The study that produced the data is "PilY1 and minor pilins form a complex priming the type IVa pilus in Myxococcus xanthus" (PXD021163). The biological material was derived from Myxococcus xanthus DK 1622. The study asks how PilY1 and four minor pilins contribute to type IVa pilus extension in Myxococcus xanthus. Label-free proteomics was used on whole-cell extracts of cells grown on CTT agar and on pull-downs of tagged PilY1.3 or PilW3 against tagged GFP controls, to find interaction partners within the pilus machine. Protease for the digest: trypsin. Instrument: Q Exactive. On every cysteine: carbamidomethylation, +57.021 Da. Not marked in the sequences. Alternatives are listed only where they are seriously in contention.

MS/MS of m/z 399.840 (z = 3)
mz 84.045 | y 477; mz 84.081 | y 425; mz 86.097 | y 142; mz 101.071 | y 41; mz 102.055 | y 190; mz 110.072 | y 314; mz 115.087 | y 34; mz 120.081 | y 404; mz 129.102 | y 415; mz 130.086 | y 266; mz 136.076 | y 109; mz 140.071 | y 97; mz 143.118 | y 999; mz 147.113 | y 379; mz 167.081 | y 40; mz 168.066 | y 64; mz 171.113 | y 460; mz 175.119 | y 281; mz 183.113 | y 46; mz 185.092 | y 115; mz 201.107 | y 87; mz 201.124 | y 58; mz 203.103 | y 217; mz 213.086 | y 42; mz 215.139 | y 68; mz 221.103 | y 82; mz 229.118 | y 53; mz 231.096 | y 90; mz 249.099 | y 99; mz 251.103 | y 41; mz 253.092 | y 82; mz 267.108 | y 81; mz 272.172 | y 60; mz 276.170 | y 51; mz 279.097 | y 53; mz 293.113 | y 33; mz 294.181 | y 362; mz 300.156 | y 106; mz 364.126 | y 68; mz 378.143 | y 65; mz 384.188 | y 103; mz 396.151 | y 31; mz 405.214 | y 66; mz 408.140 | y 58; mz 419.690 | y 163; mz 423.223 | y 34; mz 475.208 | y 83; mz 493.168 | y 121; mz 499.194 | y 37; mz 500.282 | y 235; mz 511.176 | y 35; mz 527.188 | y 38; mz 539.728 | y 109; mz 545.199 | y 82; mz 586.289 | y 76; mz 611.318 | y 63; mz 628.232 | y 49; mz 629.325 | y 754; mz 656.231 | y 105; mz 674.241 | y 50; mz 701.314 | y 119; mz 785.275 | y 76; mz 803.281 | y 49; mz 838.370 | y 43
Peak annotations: 147.113 -> y1 | 294.181 -> y2 | 423.223 -> y3 | 586.289 -> y4 | 701.314 -> y5 | 838.370 -> y6 | 419.690 -> y6++ | 231.096 -> b2 | 249.099 -> b4++ | 129.102 -> y1-H2O | 130.086 -> y1-NH3 | 276.170 -> y2-H2O | 405.214 -> y3-H2O | 475.208 -> y7-H2O++ | 539.728 -> y8-H2O++ | 213.086 -> b2-H2O | 203.103 -> a2 | 378.143 -> internal-EEH-H2O | 396.151 -> internal-EEH | 408.140 -> internal-DYE | 511.176 -> internal-EEHD | 545.199 -> internal-EHDY | 84.045 -> immonium E-H2O | 84.081 -> immonium K-NH3 | 102.055 -> immonium E | 110.072 -> immonium H | 120.081 -> immonium F | 136.076 -> immonium Y
Best candidate: TEEHDYEFK
Est. probability: 0.99
Other contenders: -
Elemental formula: C53H72N12O20; Calculated monoisotopic mass: 1196.4986 Da; Share of listed intensity explained: 50%; Bond coverage: 7 of 8; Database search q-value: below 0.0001; From protein: Translation initiation factor IF-3 (infC, Q1DES4); Taxon: Myxococcus xanthus; Order taken from the database: T1-E2